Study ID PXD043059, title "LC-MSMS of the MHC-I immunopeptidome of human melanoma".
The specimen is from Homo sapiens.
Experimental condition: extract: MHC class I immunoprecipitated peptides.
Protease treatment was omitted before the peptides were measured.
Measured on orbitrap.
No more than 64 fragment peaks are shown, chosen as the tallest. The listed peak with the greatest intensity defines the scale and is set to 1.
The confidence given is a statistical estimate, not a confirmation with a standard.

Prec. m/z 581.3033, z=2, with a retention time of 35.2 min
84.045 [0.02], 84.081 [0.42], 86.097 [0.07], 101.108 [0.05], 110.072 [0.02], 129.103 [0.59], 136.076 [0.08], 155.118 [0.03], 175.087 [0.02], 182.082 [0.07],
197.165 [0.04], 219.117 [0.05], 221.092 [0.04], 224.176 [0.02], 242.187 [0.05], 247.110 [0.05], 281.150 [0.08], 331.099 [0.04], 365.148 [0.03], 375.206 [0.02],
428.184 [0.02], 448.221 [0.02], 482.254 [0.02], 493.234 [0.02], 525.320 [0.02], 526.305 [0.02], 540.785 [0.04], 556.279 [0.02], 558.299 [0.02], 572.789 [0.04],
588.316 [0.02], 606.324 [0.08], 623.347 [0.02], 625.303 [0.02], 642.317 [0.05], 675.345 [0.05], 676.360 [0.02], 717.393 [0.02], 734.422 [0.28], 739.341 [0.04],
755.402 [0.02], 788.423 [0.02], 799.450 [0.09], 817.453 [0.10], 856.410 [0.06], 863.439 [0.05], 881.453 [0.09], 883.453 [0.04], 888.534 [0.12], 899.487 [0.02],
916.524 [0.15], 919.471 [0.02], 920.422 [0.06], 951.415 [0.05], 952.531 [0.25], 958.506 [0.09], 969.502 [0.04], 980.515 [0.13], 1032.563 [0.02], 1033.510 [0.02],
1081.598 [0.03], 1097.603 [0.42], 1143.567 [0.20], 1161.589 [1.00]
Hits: {"KLNSYKM[+15.9949]VY": "99%"}
PTMs: oxidation on M7
Formula: C53H84N12O15S
Share of listed intensity explained: 40%
Source protein: Paired amphipathic helix protein Sin3a (SIN3A, Q96ST3)
Residues: 1170-1178
Taxon: Homo sapiens
Marked peaks: imm. K-NH3 84.081, imm. L/I 86.097, a1 101.108, imm. Y 136.076, y1 182.082, b2-H2O 224.176, b2 242.187, y2 281.150, internal-NSY 365.148, internal-KM[+15.9949]V 375.206, y3 428.184, b8-NH3²⁺ 482.254, y4 556.279, parent-NH3²⁺ 572.789, b5-H2O 588.316, b5 606.324, b6-NH3 717.393, b6 734.422, b7-CH4SO 817.453, b7-H2O 863.439, b7 881.453, b8-CH4SO 916.524, y7 920.422, a8 952.531, y8-CH4SO 969.502, b8 980.515, y8 1033.510